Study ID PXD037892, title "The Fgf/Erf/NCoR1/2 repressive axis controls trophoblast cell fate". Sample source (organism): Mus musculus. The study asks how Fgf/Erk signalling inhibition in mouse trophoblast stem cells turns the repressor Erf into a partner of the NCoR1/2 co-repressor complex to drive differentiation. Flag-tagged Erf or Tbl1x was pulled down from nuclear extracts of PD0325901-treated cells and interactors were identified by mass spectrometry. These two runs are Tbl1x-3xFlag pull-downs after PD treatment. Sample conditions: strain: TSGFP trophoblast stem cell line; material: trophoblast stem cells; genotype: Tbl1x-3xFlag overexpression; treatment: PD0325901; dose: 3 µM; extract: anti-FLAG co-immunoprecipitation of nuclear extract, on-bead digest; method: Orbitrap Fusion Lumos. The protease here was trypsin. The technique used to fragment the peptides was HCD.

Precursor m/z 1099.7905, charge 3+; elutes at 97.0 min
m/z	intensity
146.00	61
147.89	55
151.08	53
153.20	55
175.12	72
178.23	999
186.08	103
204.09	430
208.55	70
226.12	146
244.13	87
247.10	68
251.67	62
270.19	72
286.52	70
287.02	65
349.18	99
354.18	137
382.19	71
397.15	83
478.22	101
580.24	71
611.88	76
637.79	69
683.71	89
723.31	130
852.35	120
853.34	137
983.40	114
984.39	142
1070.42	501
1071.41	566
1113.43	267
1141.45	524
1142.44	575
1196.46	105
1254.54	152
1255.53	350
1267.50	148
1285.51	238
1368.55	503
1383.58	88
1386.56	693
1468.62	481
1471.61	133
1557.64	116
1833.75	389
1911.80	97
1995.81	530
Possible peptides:
1. SMANEANHEETATPQQ[+0.9840]SSELASMEMNESSR - long shot, 20%
2. SMANEANHEETATPQ[+0.9840]QSSELASMEMNESSR - long shot, 15%
3. anything else - likely, 65%
The site of the modification is ambiguous.
Precursor neutral mass: 3296.350 Da
Peak assignments, taking the likeliest candidate: 175.12: y1 | 226.12: int(PQ) | 349.18: y3 | 478.22: y4 | 723.31: y6 | 852.35: y7 | 983.40: y8 | 984.39: b9 | 1070.42: y9 | 1113.43: b10 | 1141.45: y10 | 1196.46: b11-H2O | 1254.54: y11 | 1267.50: b12-H2O | 1285.51: b12 | 1368.55: b13-H2O | 1383.58: y12 | 1386.56: b13 | 1557.64: y14 | 1911.80: y17 | 1995.81: y18-NH3